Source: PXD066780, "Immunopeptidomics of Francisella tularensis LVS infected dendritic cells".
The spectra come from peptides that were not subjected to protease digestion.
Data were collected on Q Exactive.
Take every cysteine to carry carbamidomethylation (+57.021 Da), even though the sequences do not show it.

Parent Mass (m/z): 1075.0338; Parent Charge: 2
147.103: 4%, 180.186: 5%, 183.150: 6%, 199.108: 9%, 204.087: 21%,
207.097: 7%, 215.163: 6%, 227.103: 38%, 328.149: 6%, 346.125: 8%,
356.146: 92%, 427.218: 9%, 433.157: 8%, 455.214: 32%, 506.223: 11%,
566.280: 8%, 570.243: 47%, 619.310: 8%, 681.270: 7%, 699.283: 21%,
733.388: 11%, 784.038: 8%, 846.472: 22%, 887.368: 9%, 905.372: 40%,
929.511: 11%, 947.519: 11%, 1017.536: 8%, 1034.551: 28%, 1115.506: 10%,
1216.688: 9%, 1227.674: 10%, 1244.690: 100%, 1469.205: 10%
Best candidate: KVLDNYLTSPLPEEVDETS
Match probability: 90%
Alternatives: none
Modified residues: none; Elemental formula: C94H149N21O36; Precursor error: +2.6 ppm; Matched intensity: 83%; Backbone bonds with an ion: 6 of 18; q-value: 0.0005; From protein: Chloride intracellular channel protein 1 (Clic1, Q9Z1Q5); Taxon: Mus musculus; Observed mass: 2148.053 Da
Annotation:
1244.690  b11+
356.146  int PEE
570.243  int PEEVD
905.372  y8+
227.103  int PE
455.214  int PEEV
1034.551  b9+
846.472  b7+
699.283  int PEEVDE
733.388  b6+
929.511  b8-H2O+
947.519  b8+
506.223  int LDNY
1115.506  y10+
199.108  int PE-CO
887.368  y8-H2O+
1216.688  a11+
433.157  y4-H2O+
346.125  int DET
566.280  int PLPEE
207.097  y2+